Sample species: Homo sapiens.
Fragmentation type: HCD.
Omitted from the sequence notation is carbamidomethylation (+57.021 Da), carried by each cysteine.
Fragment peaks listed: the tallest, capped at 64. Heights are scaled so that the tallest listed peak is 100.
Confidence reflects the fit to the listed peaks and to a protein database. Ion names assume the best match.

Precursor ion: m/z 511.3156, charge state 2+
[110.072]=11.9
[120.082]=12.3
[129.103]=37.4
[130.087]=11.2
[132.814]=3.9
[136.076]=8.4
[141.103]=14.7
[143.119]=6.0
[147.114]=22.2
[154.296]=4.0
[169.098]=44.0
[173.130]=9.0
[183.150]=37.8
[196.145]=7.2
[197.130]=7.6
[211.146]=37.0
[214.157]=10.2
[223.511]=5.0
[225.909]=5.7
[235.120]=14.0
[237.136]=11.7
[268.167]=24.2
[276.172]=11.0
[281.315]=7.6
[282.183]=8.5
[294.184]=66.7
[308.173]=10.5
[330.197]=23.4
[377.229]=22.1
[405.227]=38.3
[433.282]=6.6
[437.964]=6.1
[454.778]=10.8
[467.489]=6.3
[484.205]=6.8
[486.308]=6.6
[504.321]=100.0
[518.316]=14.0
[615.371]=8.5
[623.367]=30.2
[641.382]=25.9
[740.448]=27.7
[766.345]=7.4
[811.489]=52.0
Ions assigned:
m/z 147.114: y(1) +K
m/z 294.184: y(2) +F
m/z 504.321: y(4) +PI
m/z 641.382: y(5) +H
m/z 740.448: y(6) +V
m/z 811.489: y(7) +A
m/z 454.778: y(8)^2+ +P
m/z 211.146: b(2) +LP
m/z 282.183: b(3) +A
m/z 518.316: b(5) +VH
m/z 615.371: b(6) +P
m/z 129.103: y(1)-H2O
m/z 130.087: y(1)-NH3
m/z 276.172: y(2)-H2O
m/z 486.308: y(4)-H2O
m/z 183.150: a(2)
m/z 141.103: int. PA-CO
m/z 169.098: int. PA
m/z 235.120: int. HP
m/z 237.136: int. VH
m/z 268.167: int. PAV
m/z 308.173: int. AVH
m/z 405.227: int. PAVH
m/z 110.072: H immonium
m/z 120.082: F immonium
What it could be: {"LPAVHPIFK": 0.99}
Molecular formula: C51H80N12O10
Calculated mass: 1020.6120 Da
Error: +4.5 ppm
Bonds covered: 8 of 8
Source protein: Polyunsaturated fatty acid 5-lipoxygenase (ALOX5, P09917)
Taxon: Homo sapiens
Observed mass: 1020.617 Da